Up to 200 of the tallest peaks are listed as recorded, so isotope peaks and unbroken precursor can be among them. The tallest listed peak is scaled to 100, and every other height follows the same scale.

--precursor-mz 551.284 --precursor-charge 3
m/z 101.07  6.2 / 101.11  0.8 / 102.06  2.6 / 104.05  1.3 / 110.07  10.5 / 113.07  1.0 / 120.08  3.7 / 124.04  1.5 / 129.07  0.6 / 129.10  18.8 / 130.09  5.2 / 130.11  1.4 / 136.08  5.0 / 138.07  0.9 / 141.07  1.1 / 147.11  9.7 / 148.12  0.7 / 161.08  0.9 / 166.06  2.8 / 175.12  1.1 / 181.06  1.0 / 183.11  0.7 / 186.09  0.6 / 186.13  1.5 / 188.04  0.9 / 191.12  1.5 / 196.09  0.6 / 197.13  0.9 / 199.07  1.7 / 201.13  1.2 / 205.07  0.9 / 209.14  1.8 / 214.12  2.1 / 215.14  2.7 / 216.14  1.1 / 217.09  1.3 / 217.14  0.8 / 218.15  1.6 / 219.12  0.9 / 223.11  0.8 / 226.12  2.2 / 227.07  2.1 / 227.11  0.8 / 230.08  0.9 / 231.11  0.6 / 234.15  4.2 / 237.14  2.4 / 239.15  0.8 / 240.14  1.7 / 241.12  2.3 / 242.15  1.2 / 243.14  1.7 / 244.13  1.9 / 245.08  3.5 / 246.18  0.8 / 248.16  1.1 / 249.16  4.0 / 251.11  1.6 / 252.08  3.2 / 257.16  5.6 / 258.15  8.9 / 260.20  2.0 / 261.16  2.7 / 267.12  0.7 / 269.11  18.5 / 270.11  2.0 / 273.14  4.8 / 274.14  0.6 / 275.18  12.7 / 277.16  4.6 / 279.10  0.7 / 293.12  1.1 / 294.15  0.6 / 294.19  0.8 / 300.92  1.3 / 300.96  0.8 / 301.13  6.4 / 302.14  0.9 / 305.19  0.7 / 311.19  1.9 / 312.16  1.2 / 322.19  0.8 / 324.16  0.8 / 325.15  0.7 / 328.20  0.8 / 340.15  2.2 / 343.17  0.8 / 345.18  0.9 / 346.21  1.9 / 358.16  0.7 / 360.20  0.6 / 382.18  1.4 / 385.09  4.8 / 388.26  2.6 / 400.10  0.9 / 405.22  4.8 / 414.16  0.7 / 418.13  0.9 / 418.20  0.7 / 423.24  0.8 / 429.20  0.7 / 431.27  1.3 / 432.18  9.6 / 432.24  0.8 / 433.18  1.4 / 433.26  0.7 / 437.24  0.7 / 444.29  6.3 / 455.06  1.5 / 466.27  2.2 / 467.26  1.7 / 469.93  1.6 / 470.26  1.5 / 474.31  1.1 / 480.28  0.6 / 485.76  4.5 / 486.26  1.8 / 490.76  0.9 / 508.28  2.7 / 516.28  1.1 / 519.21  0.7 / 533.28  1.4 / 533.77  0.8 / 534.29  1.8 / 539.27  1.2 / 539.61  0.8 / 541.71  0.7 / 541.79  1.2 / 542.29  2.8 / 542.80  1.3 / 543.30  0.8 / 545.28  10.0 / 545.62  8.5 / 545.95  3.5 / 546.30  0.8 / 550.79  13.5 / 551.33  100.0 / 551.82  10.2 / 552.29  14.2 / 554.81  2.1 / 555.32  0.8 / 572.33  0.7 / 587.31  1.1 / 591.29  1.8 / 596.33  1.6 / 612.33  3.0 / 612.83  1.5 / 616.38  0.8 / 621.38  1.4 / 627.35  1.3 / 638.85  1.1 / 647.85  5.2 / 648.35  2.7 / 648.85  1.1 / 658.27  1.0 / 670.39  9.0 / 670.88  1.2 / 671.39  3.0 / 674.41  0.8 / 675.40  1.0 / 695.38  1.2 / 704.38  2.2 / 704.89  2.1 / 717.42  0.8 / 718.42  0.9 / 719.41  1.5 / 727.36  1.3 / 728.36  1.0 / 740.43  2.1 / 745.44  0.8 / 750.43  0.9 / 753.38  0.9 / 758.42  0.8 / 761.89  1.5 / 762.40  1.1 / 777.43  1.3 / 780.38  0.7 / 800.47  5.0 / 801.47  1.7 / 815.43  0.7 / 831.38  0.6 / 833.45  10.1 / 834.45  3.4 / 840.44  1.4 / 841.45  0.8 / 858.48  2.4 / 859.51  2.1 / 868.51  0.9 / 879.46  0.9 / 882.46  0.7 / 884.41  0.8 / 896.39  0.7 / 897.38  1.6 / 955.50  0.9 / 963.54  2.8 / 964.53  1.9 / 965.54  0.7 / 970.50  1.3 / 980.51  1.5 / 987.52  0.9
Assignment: EDLAN[Deamidated]KTEEFKGAAK, secure, 98%
Formula: C71H114N18O27
Monoisotopic mass: 1650.8101 Da
Share of listed intensity explained: 23%
From protein: YtxH domain-containing protein (RAK27_06805, A0AAW9K207)
Organism: Carnobacterium maltaromaticum
Neutral mass: 1650.830 Da
Ions assigned:
147.11 y1
218.15 y2
346.21 y4
474.31 y5
621.38 y6
311.19 y6²⁺
750.43 y7
879.46 y8
980.51 y9
490.76 y9²⁺
554.81 y10²⁺
612.33 y11²⁺
647.85 y12²⁺
432.24 y12³⁺
704.38 y13²⁺
469.93 y13³⁺
761.89 y14²⁺
245.08 b2
358.16 b3
429.20 b4
753.38 b14²⁺
129.10 y1-H2O
130.09 y1-NH3
201.13 y2-NH3
328.20 y4-H2O
546.30 y10-NH3²⁺
695.38 y13-H2O²⁺
227.07 b2-H2O
340.15 b3-H2O
884.41 b8-H2O
102.06 a1
217.09 a2
545.28 parent-H2O³⁺
257.16 KGA internal
345.18 N[Deamidated]KT internal
405.22 EFK internal
101.11 imm(K)
120.08 imm(F)
130.11 y1-H2O M+1
148.12 y1 M+1
470.26 y13³⁺ M+1
545.62 parent-H2O³⁺ M+1
545.95 parent-H2O³⁺ M+2
555.32 y10²⁺ M+1
612.83 y11²⁺ M+1
648.35 y12²⁺ M+1
648.85 y12²⁺ M+2
704.89 y13²⁺ M+1
762.40 y14²⁺ M+1

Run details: Conditions of this sample: material: bacterial cells; medium: meat simulation medium; time: exponential growth phase. Digestion was done with trypsin. Acquisition: HCD on Q Exactive HF-X.